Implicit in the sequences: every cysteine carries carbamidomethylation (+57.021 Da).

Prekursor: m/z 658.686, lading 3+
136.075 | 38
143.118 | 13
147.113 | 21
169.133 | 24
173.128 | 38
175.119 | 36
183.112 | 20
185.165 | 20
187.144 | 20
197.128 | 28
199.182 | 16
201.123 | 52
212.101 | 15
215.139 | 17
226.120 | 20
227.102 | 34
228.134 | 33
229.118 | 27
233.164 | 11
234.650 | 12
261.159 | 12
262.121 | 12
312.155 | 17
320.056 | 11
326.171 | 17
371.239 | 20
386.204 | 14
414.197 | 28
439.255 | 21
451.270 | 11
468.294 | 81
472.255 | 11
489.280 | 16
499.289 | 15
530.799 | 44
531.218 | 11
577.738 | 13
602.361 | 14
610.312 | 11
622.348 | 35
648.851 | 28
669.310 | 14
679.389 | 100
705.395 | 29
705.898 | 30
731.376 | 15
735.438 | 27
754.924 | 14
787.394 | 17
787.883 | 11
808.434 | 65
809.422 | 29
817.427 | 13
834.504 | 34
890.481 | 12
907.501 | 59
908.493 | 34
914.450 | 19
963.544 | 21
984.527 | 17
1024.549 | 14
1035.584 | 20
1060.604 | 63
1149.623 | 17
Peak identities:
y1	147.113
y6	622.348
y7	735.438
y8	834.504
y9	963.544
y10	1060.604
y10(2+)	530.799
b2	201.123
b8	914.450
b2-H2O	183.112
b6-H2O	669.310
a2	173.128
int(VPE)	326.171
int(PEVL)	439.255
Best match: TVLDEEQVPEVLSVFAAK
ID confidence: 0.90
Lower-ranked matches: none
PTMs: none
Chemical formula: C89H144N20O30
Calculated mass: 1973.0357 Da
Cleavages seen: 7 of 17
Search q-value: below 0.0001
Protein: Glutamate--tRNA ligase (gltX, A0ABN3ZL38)
Location: 400-417
Species: Bacillus atrophaeus
Order not fixed by the main ion series: T1-V2, L3-V8, S13-A17

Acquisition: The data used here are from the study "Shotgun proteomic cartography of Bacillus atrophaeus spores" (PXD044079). organism=Bacillus atrophaeus ATCC 9372. Shotgun proteomics was used to catalogue the proteome of Bacillus atrophaeus spores, a biological indicator used to test decontamination procedures. Four spore protein samples were analysed. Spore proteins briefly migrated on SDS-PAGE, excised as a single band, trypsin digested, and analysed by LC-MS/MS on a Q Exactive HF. Sample details: strain: ATCC 9372; material: spores; extract: SDS-PAGE single band, trypsin digest. Cleaved with trypsin. For these measurements the instrument was Q Exactive HF.